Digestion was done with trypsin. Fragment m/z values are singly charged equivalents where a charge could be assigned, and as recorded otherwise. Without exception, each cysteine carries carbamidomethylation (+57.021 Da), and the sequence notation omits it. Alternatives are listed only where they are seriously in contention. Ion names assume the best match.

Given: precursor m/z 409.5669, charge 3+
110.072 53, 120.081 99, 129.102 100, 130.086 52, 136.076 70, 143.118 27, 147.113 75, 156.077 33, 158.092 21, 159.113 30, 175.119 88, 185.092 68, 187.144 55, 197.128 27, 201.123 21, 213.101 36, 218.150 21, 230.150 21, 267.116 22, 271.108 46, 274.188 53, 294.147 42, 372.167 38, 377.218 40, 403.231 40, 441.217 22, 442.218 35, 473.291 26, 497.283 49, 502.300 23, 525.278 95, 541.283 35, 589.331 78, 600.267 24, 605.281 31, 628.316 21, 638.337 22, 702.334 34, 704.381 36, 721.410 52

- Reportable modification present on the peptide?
  No, nothing to report.

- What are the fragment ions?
  b5 (525.278), y1 (175.119), y5 (589.331), y2 (274.188), a5 (497.283), y3 (403.231), y4 (502.300), y1-NH3 (158.092)

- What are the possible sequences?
  ERPAAISVEVR 99%

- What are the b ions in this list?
  b5.

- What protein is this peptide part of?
  non-specific serine/threonine protein kinase (LOC118268232, A0A9R0D365, Spodoptera frugiperda), residues 421 to 431 (other genes whose proteins hold it: 2).

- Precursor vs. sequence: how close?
  Expected m/z 409.5666; deviation +0.8 ppm.